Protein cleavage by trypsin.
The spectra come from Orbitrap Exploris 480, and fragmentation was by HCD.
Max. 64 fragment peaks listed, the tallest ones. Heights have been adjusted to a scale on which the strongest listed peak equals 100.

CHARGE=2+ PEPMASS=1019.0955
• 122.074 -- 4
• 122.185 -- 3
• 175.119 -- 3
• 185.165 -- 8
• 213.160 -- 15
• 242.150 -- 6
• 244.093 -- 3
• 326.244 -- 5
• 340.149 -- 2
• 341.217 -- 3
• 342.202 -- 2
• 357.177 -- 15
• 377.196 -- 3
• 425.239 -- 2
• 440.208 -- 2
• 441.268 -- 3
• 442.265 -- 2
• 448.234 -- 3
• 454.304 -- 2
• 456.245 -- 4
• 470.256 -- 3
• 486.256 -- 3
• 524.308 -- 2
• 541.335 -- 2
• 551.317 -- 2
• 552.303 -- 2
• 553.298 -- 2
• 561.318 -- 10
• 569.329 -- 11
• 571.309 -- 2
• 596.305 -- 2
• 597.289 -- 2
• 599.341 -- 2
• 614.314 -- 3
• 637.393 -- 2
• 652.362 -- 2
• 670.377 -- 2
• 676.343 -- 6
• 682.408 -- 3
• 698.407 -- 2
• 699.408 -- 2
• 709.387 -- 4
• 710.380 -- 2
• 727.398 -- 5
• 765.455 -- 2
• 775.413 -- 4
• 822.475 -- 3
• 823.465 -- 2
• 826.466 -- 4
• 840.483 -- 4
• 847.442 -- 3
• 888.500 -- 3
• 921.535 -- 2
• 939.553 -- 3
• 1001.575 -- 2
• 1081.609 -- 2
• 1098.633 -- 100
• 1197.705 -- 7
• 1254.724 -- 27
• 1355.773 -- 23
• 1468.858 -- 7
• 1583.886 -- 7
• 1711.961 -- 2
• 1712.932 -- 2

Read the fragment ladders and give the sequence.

Precursor m/z = 1019.0955, charge = 2+, neutral mass = 2036.176 Da.

Starting from water plus a proton (19.018), the y series reads from the C-terminus:
y1 175.119: +156.101 = R
y3 377.196: +202.077 = a mass that would fit A + M, or C + V, or D + S, or T + T
y4 448.234: +71.038 = A
y5 561.318: +113.084 = L/I
y6 676.343: +115.025 = D
y7 775.413: +99.070 = V
y8 888.500: +113.087 = L/I
y9 1001.575: +113.075 = L/I
y10 1098.633: +97.058 = P
y11 1197.705: +99.072 = V
y12 1254.724: +57.019 = G
y13 1355.773: +101.049 = T
y14 1468.858: +113.085 = L/I
y15 1583.886: +115.028 = D
Gap between the last y ion and the whole peptide (MH+): 453.30 = residues left unassigned

b series read N-terminus first; origin at a proton (1.007):
b2 213.160: +212.153 = a mass that would fit L/I + V
b3 326.244: +113.084 = L/I
b4 454.304: +128.060 = Q
b5 569.329: +115.025 = D
b6 682.408: +113.079 = L/I
b8 840.483: +158.075 = a mass that would fit A + S, or G + T
b9 939.553: +99.070 = V

That gives <gap 212.153>LQDLTGVPLLVDLA<gap 202.077>R; these steps do not settle the rest. L = Leu or Ile.

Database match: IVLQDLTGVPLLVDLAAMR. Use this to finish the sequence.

212.153 = IV (calculated 212.152)
202.077 = AM (calculated 202.078)
Calculated mass 2036.170 Da; observed 2036.176 Da.

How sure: 99%
Interpreted peaks:
175.119 y1
377.196 y3
448.234 y4
561.318 y5
676.343 y6
775.413 y7
888.500 y8
1001.575 y9
1098.633 y10
1197.705 y11
1254.724 y12
1355.773 y13
1468.858 y14
1583.886 y15
213.160 b2
326.244 b3
454.304 b4
569.329 b5
682.408 b6
840.483 b8
939.553 b9
1081.609 y10-NH3
551.317 b5-H2O
552.303 b5-NH3
765.455 b7-H2O
822.475 b8-H2O
921.535 b9-H2O
185.165 a2
541.335 a5
242.150 LQ internal
244.093 QD internal
341.217 VLQ internal
357.177 LQD internal
441.268 LLVD internal
456.245 VLQD internal